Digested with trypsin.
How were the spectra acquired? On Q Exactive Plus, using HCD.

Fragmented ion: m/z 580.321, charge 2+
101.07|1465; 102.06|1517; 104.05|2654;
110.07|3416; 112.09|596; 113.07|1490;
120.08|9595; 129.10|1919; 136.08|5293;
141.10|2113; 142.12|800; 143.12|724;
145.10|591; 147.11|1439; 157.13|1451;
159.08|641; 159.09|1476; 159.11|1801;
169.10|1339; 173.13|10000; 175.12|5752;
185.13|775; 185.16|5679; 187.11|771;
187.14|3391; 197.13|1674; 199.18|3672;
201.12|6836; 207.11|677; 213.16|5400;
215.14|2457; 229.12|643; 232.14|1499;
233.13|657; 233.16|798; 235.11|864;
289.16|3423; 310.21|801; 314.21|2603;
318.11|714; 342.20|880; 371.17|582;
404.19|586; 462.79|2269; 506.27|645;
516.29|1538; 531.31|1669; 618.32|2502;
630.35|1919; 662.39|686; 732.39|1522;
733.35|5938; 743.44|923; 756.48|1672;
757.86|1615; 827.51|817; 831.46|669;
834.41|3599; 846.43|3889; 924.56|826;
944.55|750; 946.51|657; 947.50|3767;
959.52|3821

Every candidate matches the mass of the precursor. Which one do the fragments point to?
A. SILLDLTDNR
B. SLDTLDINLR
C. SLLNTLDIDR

Answer: A

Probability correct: 0.99
Marked peaks: 112.09 is imm(R-NH3), 173.13 is a2, 175.12 is y1, 201.12 is b2, 289.16 is y2, 314.21 is b3, 342.20 is internal-LLD, 404.19 is y3, 618.32 is y5, 733.35 is y6, 846.43 is y7, 959.52 is y8